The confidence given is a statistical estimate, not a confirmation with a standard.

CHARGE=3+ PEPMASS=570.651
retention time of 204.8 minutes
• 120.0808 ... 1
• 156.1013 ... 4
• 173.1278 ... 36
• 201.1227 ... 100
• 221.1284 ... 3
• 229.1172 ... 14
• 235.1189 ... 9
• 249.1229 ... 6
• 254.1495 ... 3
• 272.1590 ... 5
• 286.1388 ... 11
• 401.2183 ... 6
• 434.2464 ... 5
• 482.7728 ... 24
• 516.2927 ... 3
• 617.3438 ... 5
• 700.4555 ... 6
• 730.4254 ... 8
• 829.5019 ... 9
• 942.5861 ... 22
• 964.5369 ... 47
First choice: EVGLTFVPHLTPMIR
ID confidence: likely
Could also be: DIGLTFVPHLTPMIR (long shot)
More than one peptide fits the precursor and some of the fragments.
Observed mass: 1708.931 Da
Peak identities (first sequence): 516.2927 y4; 617.3438 y5; 730.4254 y6; 434.2464 y7^2; 964.5369 y8; 482.7728 y8^2; 229.1172 b2; 286.1388 b3; 201.1227 a2; 221.1284 internal TF-CO; 235.1189 internal PH; 249.1229 internal TF; 254.1495 internal GLT-H2O; 272.1590 internal GLT; 120.0808 F immonium

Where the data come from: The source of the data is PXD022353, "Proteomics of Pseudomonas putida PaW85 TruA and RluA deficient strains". The biological material was derived from Pseudomonas putida KT2440. Experimental condition: strain: PaW85 (KT2440 isogenic); material: whole cells; genotype: wild type; medium: M9 glucose + casamino acids; time: mid-log phase. Digestion: trypsin. Instrument | LTQ Orbitrap XL.